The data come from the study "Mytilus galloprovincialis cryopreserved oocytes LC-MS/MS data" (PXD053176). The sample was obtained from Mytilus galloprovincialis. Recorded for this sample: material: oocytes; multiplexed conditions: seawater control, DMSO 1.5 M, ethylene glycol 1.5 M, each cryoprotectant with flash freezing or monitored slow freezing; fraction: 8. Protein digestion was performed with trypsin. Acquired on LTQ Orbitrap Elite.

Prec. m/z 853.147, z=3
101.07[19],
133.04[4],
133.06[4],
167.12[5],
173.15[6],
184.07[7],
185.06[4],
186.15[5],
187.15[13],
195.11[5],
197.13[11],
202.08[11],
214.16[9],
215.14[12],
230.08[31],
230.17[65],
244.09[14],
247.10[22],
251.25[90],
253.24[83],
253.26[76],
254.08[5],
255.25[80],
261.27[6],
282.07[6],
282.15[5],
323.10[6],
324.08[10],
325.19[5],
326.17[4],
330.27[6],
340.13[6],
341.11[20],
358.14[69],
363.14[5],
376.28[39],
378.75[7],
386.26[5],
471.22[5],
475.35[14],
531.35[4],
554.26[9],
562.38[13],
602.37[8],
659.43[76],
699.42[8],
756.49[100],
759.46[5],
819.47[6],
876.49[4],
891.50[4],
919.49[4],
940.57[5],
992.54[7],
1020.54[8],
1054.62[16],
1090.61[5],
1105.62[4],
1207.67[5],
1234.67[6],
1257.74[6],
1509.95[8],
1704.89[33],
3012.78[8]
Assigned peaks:
y1 +K(+229.16)	376.28
y2 +V	475.35
y3 +S	562.38
y4 +P	659.43
y5 +P	756.49
y5^2	378.75
y7 +SP	940.57
y9 +GG	1054.62
b2 +ND	230.08
b3 +Q	358.14
b4 +I	471.22
b14	1704.89
b3-H2O	340.13
b3-NH3	341.11
b5-H2O	554.26
a2	202.08
SPP internal	282.15
TC(+57.02)T internal	363.14
imm Q	101.07
imm C(cam)	133.04
tag ion	230.17
Best hit: NDQITLTC(+57.02)TVK(+229.16)GGSPPPSVK(+229.16)
Estimated probability: 0.99
Next best: n/a
Modified residues: carbamidomethylation on C8, a TMT 6/10/11-plex tag on K11 and a TMT 6/10/11-plex tag on K20
Calculated mass: 2556.3987 Da
Intensity explained: 48%
Neutral mass: 2556.419 Da